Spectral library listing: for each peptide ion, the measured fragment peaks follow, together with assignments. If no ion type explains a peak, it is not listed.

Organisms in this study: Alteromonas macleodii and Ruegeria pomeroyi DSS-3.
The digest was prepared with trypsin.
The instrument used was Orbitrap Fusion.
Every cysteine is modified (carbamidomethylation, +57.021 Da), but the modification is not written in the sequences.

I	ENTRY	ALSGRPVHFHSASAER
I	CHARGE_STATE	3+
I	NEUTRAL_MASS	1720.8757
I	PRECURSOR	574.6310
ProductMz | intensity | annotation
---: | ---: | ---:
157.133 | 54.8 | a2
158.093 | 13.8 | y1-NH3
175.119 | 83.3 | y1
185.128 | 10.1 | b2
225.098 | 8.3 | internal HS
257.139 | 6.6 | internal HF-CO
285.135 | 12.9 | internal HF
287.138 | 6.3 | y2-NH3
301.161 | 5.9 | internal SGR
370.176 | 23.1 | y7-H2O²⁺
379.182 | 37.1 | y7²⁺
409.737 | 11.5 | b8²⁺
462.232 | 8.8 | y4
533.269 | 34.5 | y5
551.800 | 10.1 | b10²⁺
568.630 | 8.2 | precursor-H2O³⁺
620.300 | 100.0 | y6
653.414 | 11.3 | a7
665.352 | 7.9 | b13-H2O²⁺
681.406 | 12.9 | b7
757.361 | 41.5 | y7
769.386 | 46.5 | y14²⁺
818.465 | 36.7 | b8
904.431 | 10.7 | y8
937.541 | 25.8 | a9
965.530 | 12.9 | b9
Estimated confidence: 99%

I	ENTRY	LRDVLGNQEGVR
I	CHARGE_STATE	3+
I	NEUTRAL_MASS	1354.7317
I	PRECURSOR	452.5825
ProductMz | intensity | annotation
---: | ---: | ---:
158.092 | 17.3 | y1-NH3
175.119 | 66.7 | y1
253.165 | 15.3 | b2-NH3
257.160 | 5.7 | y2-NH3
270.193 | 7.0 | b2
274.187 | 12.5 | y2
285.653 | 11.8 | y5-H2O²⁺
286.148 | 4.7 | y5-NH3²⁺
314.181 | 6.1 | y3-NH3
331.208 | 100.0 | y3
368.193 | 9.0 | b3-NH3
385.219 | 67.0 | b3
442.240 | 15.7 | y4-H2O
456.296 | 26.7 | a4
460.251 | 52.6 | y4
467.262 | 5.6 | b4-NH3
484.287 | 83.3 | b4
569.377 | 19.1 | a5
571.282 | 19.7 | y5-NH3
597.371 | 43.9 | b5
626.400 | 5.9 | a6
654.392 | 36.9 | b6
702.349 | 6.4 | y6
740.439 | 4.8 | a7
742.345 | 16.9 | y7-NH3
759.372 | 17.0 | y7
768.435 | 24.5 | b7
879.467 | 5.8 | b8-NH3
Estimated confidence: 99%

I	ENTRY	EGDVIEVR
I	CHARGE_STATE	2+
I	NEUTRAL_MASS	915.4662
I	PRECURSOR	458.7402
ProductMz | intensity | annotation
---: | ---: | ---:
158.092 | 10.1 | y1-NH3
159.076 | 3.1 | a2
169.061 | 15.2 | b2-H2O
173.056 | 1.5 | internal GD
175.119 | 36.8 | y1
185.165 | 6.1 | internal VI-CO
187.072 | 2.3 | b2
187.107 | 19.8 | internal DV-CO
201.123 | 3.8 | internal EV-CO
211.107 | 1.0 | internal EV-H2O
213.159 | 2.5 | internal VI
215.103 | 2.5 | internal DV
215.139 | 5.2 | internal IE-CO
229.118 | 1.7 | internal EV
243.134 | 8.1 | internal IE
257.160 | 10.7 | y2-NH3
258.660 | 1.2 | y4²⁺
272.124 | 1.9 | internal GDV
274.187 | 79.2 | y2
284.087 | 27.3 | b3-H2O
302.098 | 9.1 | b3
342.203 | 2.2 | internal VIE
383.155 | 11.7 | b4-H2O
385.219 | 11.7 | y3-H2O
386.202 | 4.8 | y3-NH3
403.229 | 75.2 | y3
496.240 | 1.1 | b5-H2O
498.304 | 1.9 | y4-H2O
499.288 | 3.4 | y4-NH3
516.314 | 100.0 | y4
615.382 | 21.1 | y5
730.408 | 12.3 | y6
787.430 | 8.9 | y7
Estimated confidence: 99%

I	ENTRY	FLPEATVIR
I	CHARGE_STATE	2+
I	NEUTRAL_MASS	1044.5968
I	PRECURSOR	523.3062
ProductMz | intensity | annotation
---: | ---: | ---:
155.081 | 1.4 | internal AT-H2O
158.092 | 4.3 | y1-NH3
173.092 | 1.4 | internal AT
173.128 | 2.2 | internal TV-CO
175.119 | 28.4 | y1
183.113 | 2.0 | internal TV-H2O
183.149 | 2.1 | internal LP-CO
199.108 | 35.0 | internal PE-CO
201.123 | 2.1 | internal TV
211.143 | 1.6 | internal LP
227.102 | 34.0 | internal PE
233.165 | 59.5 | a2
261.160 | 8.5 | b2
271.176 | 5.4 | y2-NH3
288.203 | 4.8 | y2
298.140 | 12.4 | internal PEA
370.247 | 1.5 | y3-NH3
384.225 | 7.3 | y7-H2O²⁺
387.271 | 5.8 | y3
393.229 | 62.5 | y7²⁺
399.188 | 4.1 | internal PEAT
488.319 | 16.5 | y4
498.255 | 3.9 | internal PEATV
541.344 | 2.7 | y5-H2O
542.332 | 1.8 | y5-NH3
559.356 | 79.5 | y5
611.341 | 1.4 | internal PEATVI
670.386 | 6.2 | y6-H2O
688.397 | 57.8 | y6
767.444 | 2.7 | y7-H2O
785.451 | 100.0 | y7
Estimated confidence: 99%

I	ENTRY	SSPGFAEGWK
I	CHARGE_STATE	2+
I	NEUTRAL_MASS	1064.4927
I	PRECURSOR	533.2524
ProductMz | intensity | annotation
---: | ---: | ---:
159.091 | 22.2 | imm(W)
175.071 | 17.8 | b2
276.134 | 9.4 | internal GFA
302.150 | 15.6 | internal PGF
333.192 | 10.4 | y2
373.186 | 13.2 | y3-NH3
390.213 | 35.6 | y3
446.221 | 100.0 | y8²⁺
501.248 | 6.9 | y4-H2O
502.228 | 9.1 | y4-NH3
519.256 | 20.0 | y4
590.294 | 26.5 | y5
737.359 | 28.3 | y6
794.381 | 89.6 | y7
891.436 | 37.0 | y8
Estimated confidence: 99%